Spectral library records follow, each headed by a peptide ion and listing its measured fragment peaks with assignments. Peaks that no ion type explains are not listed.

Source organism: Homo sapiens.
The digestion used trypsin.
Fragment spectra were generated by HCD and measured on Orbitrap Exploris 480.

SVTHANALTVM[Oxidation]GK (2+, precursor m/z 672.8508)
129.102 8 y(1)-H2O
147.113 6 y(1)
159.113 14 a(2)
186.124 4 y(2)-H2O
187.108 17 b(2)
204.135 28 y(2)
209.103 8 internal HA
239.114 12 internal TH
287.171 13 y(3)-CH4SO
288.155 4 b(3)
310.151 6 internal THA
351.170 31 y(3)
386.240 5 y(4)-CH4SO
397.219 9 a(4)
407.203 9 b(4)-H2O
425.216 16 b(4)
439.231 6 b(9)-H2O++
450.239 7 y(4)
468.259 4 a(5)
478.240 4 b(5)-H2O
487.287 3 y(5)-CH4SO
488.765 4 b(10)-H2O++
496.252 19 b(5)
497.276 19 y(10)-CH4SO++
520.764 3 y(10)-NH3++
529.277 43 y(10)++
547.802 16 y(11)-CH4SO++
551.286 17 y(5)
579.801 49 y(11)++
600.371 7 y(6)-CH4SO
610.296 8 b(6)
640.852 100 prec-CH4SO++
663.847 19 prec-H2O++
664.338 14 prec-NH3++
664.371 9 y(6)
681.332 15 b(7)
735.405 9 y(7)
785.453 13 y(8)-CH4SO
794.415 12 b(8)
849.450 31 y(8)
856.490 13 y(9)-CH4SO
877.454 10 b(9)-H2O
895.464 10 b(9)
902.477 4 y(9)-H2O
920.487 36 y(9)
976.523 12 b(10)-H2O
993.550 6 y(10)-CH4SO
994.536 5 b(10)
1057.545 10 y(10)
ID confidence: firm